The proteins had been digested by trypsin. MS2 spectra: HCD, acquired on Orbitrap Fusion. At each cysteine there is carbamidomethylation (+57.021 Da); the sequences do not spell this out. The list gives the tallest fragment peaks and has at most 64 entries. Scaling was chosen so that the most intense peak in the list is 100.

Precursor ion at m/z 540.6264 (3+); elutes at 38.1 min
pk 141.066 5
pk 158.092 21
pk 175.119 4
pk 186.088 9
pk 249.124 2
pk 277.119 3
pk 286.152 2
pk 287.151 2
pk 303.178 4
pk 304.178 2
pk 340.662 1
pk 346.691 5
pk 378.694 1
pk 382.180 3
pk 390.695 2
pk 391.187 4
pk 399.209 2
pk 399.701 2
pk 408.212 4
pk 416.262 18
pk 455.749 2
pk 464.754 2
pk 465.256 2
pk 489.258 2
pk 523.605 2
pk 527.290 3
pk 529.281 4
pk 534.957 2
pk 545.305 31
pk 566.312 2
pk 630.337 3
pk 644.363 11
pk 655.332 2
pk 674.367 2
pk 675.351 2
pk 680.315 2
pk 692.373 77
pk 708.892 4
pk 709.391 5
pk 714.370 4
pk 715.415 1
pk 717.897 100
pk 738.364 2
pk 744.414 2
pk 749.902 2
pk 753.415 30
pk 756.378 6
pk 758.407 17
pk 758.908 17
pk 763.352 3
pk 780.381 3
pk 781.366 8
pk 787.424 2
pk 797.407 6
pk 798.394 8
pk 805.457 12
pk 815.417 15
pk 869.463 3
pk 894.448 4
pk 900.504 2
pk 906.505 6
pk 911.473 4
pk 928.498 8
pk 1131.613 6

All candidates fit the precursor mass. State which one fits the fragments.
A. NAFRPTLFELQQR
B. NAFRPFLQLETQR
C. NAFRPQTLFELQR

It is C, NAFRPQTLFELQR. Per candidate, the matched b and y ions number 9 for A, 9 for B and 20 for C.

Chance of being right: 0.99
Interpreted peaks: y1 at 175.119, y2 at 303.178, y3 at 416.262, y4 at 545.305, y5 at 692.373, y5(2+) at 346.691, y6 at 805.457, y7 at 906.505, y9 at 1131.613, y9(2+) at 566.312, y10(2+) at 644.363, y11(2+) at 717.897, y12(2+) at 753.415, b2 at 186.088, b4 at 489.258, b6 at 714.370, b7 at 815.417, b7(2+) at 408.212, b8 at 928.498, b8(2+) at 464.754, y2-NH3 at 286.152, y4-H2O at 527.290, y5-H2O at 674.367, y5-NH3 at 675.351, y11-H2O(2+) at 708.892, y11-NH3(2+) at 709.391, y12-H2O(2+) at 744.414, b7-H2O at 797.407, b7-NH3 at 798.394, b7-H2O(2+) at 399.209, b7-NH3(2+) at 399.701, b8-NH3 at 911.473, b8-H2O(2+) at 455.749, b9-H2O(2+) at 529.281, a2 at 158.092, a7 at 787.424, a8 at 900.504, precursor-NH3(3+) at 534.957, int(FE-CO) at 249.124, int(FE) at 277.119, int(FR) at 304.178, b8(2+) M+1 at 465.256